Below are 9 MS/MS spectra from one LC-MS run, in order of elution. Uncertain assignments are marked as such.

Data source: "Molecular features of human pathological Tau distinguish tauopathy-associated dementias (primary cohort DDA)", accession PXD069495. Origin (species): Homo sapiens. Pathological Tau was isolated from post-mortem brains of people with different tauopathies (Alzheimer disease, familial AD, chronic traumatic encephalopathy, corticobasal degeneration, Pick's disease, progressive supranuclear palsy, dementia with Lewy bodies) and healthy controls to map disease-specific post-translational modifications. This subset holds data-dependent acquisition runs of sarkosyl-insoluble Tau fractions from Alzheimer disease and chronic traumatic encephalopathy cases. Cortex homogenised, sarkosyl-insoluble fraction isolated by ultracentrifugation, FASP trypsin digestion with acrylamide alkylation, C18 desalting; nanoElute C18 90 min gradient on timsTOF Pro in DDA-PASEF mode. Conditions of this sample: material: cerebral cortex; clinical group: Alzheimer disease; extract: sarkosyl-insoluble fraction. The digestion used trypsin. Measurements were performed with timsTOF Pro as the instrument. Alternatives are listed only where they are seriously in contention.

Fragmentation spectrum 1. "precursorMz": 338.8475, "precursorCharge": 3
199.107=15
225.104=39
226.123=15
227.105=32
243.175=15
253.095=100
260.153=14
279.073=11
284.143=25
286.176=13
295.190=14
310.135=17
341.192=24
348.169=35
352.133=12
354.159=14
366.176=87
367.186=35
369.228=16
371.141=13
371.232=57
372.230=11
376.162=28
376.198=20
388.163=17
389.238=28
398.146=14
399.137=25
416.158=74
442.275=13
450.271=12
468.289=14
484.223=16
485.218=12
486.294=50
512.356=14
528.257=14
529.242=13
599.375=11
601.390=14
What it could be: {"YDHLPELK": "low, 50%", "other": "low, 50%"}
Peaks accounted for: int(DHL) = 366.176 | b3 = 416.158 | y3-H2O = 371.232 | y4 = 486.294 | y3 = 389.238 | a3 = 388.163 | b3-H2O = 398.146 | b4 = 529.242 | y5 = 599.375

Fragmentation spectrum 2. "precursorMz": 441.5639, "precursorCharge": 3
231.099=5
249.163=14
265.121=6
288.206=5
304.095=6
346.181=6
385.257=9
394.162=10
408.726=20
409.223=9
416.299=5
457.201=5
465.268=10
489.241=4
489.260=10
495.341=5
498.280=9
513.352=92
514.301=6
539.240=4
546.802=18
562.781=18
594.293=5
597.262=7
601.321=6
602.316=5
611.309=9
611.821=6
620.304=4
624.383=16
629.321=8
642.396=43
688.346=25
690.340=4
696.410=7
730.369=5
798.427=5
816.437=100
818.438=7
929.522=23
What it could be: {"TEYLC(pam)EPLRK": "very high, 99%"}
Precursor mass error: -0.1 ppm
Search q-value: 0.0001
Peaks accounted for: y6 = 816.437 | y4 = 513.352 | y5 = 642.396 | y7 = 929.522 | y6^2 = 408.726 | y8^2 = 546.802 | y5-H2O = 624.383 | b3 = 394.162 | y7^2 = 465.268 | y9^2 = 611.309 | int(C(pam)E) = 304.095 | y9-H2O^2 = 602.316 | y3 = 416.299 | y6-H2O = 798.427 | b2 = 231.099 | y4-H2O = 495.341 | b4-H2O = 489.241

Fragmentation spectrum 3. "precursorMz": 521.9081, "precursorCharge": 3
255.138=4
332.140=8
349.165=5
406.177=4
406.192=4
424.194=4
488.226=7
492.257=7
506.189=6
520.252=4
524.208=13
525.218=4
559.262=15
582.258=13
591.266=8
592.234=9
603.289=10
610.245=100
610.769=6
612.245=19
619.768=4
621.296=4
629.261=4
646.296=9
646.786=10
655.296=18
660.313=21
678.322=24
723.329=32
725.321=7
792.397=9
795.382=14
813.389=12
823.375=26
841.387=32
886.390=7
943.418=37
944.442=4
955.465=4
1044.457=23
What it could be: {"ELS(-h2o)AHTGYLSC(pam)C(pam)R": "low, 45%", "E(-h2o)LSAHTGYLSC(pam)C(pam)R": "very low, 30%", "ELSAHT(-h2o)GYLSC(pam)C(pam)R": "very low, 5%", "other": "very low, 20%"}
Same sequence; the site is what is uncertain.
Protein match: Guanine nucleotide-binding protein G(I)/G(S)/G(T) subunit beta-3 (GNB3, P16520)
Peaks accounted for (top candidate): y4 = 610.245 | y7 = 943.418 | b8 = 841.387 | y5 = 723.329 | b8-H2O = 823.375 | b7 = 678.322 | y8 = 1044.457 | b7-H2O = 660.313 | y9-H2O^2 = 582.258 | a8 = 813.389 | b6-H2O = 603.289 | y4-H2O = 592.234 | y2-NH3 = 332.140 | y9^2 = 591.266 | a5 = 492.257 | y6 = 886.390 | y3-NH3 = 506.189 | y2 = 349.165 | b5 = 520.252 | b6 = 621.296

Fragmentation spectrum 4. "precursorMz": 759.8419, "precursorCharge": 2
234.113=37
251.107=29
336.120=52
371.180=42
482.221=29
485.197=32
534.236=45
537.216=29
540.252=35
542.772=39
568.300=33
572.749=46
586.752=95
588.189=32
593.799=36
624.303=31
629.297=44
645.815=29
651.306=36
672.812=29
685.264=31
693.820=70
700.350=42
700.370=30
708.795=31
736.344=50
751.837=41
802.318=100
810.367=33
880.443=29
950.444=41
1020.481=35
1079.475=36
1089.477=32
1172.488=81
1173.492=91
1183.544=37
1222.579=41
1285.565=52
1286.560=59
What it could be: {"DGYYM(ox)RPC(pam)VLTN": "very high, 99%"}
Precursor mass error: +3.3 ppm
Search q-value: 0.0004
Protein match: 4-trimethylaminobutyraldehyde dehydrogenase (ALDH9A1, P49189)
Peaks accounted for: b6 = 802.318 | b9^2 = 586.752 | b9 13C = 1173.492 | b9 = 1172.488 | b11^2 = 693.820 | b10 13C = 1286.560 | b3 = 336.120 | b10 = 1285.565 | y2 = 234.113 | y9 = 1183.544 | y8 = 1020.481 | b8^2 = 537.216

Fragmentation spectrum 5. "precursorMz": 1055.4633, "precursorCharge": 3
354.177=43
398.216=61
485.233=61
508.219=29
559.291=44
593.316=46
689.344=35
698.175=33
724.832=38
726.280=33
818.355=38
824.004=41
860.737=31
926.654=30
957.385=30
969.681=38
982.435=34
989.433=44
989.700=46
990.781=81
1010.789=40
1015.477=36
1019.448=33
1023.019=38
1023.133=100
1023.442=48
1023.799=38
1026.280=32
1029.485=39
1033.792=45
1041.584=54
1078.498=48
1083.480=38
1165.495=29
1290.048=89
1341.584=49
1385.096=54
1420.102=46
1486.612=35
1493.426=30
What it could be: {"TPQASTYSYETSDLC(pam)YTAEKKS(ph)PSEAR": "low, 50%", "other": "low, 50%"}
Peaks accounted for: y21^2 = 1290.048 | b5 = 485.233 | y11-H3PO4^2 = 593.316 | y25^3 = 989.433 | y5 = 559.291 | b8-H2O = 818.355 | y18^2 = 1083.480 | b26-H2O^2 = 1486.612 | y6 = 726.280

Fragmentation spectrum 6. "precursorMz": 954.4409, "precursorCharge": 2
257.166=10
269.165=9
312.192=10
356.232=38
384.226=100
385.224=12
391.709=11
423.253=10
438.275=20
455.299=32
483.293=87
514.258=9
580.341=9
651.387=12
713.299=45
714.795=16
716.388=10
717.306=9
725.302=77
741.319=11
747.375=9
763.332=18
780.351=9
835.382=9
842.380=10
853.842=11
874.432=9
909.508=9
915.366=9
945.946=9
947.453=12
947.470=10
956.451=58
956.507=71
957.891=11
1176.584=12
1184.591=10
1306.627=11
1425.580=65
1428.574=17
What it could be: {"GGVAVVPASGDC(pam)VPSPC(pam)HN": "moderate, 70%", "other": "very low, 30%"}
Peaks accounted for: b5 = 384.226 | b6 = 483.293 | y6 = 725.302 | y13 = 1425.580 | y13^2 = 713.299 | a5 = 356.232 | a6 = 455.299 | b8 = 651.387 | b7 = 580.341

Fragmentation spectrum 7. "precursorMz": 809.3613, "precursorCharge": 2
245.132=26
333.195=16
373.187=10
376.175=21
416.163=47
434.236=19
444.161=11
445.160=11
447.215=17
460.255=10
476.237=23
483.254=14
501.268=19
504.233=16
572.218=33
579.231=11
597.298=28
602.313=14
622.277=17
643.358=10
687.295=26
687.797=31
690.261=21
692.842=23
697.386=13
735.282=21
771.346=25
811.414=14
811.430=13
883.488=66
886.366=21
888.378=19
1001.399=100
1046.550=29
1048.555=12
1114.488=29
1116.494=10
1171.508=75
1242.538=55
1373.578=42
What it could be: {"LMMAGIDDC(pam)YTSAR": "very high, 99%"}
Precursor mass error: +5.2 ppm
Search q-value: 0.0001
Protein match: Small ribosomal subunit protein uS5 (RPS2, P15880)
Peaks accounted for: y8 = 1001.399 | y10 = 1171.508 | y11 = 1242.538 | y12 = 1373.578 | y12^2 13C = 687.797 | y9 = 1114.488 | y5 = 597.298 | b2 = 245.132 | y12^2 = 687.295 | y6 = 771.346 | a5 = 476.237 | y7 = 886.366 | b3 = 376.175 | y4 = 434.236 | b4 = 447.215 | b5 = 504.233

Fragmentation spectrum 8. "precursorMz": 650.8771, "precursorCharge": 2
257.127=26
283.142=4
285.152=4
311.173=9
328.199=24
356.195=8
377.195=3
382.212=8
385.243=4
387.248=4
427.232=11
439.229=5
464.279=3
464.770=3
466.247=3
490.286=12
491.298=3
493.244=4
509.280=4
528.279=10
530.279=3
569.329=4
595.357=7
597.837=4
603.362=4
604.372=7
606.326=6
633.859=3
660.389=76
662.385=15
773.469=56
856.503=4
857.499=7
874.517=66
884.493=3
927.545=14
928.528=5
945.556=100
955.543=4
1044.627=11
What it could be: {"AANVATLGLLMAR": "very high, 99%"}
Precursor mass error: +4.9 ppm
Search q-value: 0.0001
Protein match: Neurochondrin (NCDN, Q9UBB6)
Peaks accounted for: y9 = 945.556 | y6 = 660.389 | y8 = 874.517 | y7 = 773.469 | b3 = 257.127 | a4 = 328.199 | y9-H2O = 927.545 | y4 = 490.286 | y10 = 1044.627 | b5 = 427.232 | b6 = 528.279 | b4 = 356.195 | y8-NH3 = 857.499 | y9-NH3 = 928.528 | y5 = 603.362 | int(VATL) = 385.243 | y8-H2O = 856.503 | y9-H2O^2 = 464.279 | y9-NH3^2 = 464.770 | y3 = 377.195

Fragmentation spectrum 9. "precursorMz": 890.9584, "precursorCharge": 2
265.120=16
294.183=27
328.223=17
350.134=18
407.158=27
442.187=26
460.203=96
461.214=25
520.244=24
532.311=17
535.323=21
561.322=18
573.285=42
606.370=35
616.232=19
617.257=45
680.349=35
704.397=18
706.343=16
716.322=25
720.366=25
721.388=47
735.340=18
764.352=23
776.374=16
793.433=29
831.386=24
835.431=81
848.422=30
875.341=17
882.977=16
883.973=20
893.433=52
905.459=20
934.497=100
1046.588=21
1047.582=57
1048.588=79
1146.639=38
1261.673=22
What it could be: {"EYGGLDVLVNN(deam)AGIAFK": "high, 95%"}
Precursor mass error: -1.2 ppm
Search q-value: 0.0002
Protein match: Carbonyl reductase [NADPH] 1 (CBR1, P16152)
Peaks accounted for: y9 = 934.497 | y8 = 835.431 | y10 = 1047.582 | y7 = 721.388 | b6-H2O = 617.257 | y11 = 1146.639 | y6 = 606.370 | y2 = 294.183 | b4 = 407.158 | b7-H2O = 716.322 | b5 = 520.244 | y12 = 1261.673 | y5 = 535.323 | b3 = 350.134 | a2 = 265.120